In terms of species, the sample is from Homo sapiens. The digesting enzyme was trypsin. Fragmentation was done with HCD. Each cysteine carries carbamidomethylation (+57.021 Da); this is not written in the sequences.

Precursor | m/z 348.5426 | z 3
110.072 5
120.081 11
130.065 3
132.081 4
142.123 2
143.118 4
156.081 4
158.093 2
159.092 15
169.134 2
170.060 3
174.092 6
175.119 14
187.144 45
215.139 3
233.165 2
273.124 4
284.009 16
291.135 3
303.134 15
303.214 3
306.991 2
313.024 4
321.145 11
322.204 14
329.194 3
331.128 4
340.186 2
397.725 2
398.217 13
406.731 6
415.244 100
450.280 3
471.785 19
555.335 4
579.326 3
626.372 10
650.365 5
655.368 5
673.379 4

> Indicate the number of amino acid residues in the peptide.
The peptide is 8 residues long.

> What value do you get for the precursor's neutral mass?
By the relation M = (m/z − 1.00728) × 3, M is 1042.606 Da.

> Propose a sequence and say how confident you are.
TLWARLQR
Certainty: 0.99
Alternative assignments: -

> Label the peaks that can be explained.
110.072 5 ?
120.081 11 ?
130.065 3 ?
132.081 4 ?
142.123 2 ?
143.118 4 ?
156.081 4 ?
158.093 2 y1-NH3
159.092 15 imm(W)
169.134 2 ?
170.060 3 ?
174.092 6 ?
175.119 14 y1
187.144 45 a2
215.139 3 b2
233.165 2 ?
273.124 4 ?
284.009 16 ?
291.135 3 ?
303.134 15 ?
303.214 3 ?
306.991 2 ?
313.024 4 ?
321.145 11 ?
322.204 14 y5 2+
329.194 3 ?
331.128 4 ?
340.186 2 ?
397.725 2 ?
398.217 13 ?
406.731 6 y6-NH3 2+
415.244 100 y6 2+
450.280 3 ?
471.785 19 y7 2+
555.335 4 y4-NH3
579.326 3 ?
626.372 10 y5-NH3
650.365 5 ?
655.368 5 ?
673.379 4 ?

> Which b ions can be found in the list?
b2.

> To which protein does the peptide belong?
EF-hand calcium-binding domain-containing protein 4A (CRACR2B, Q8N4Y2), residues 159 to 166.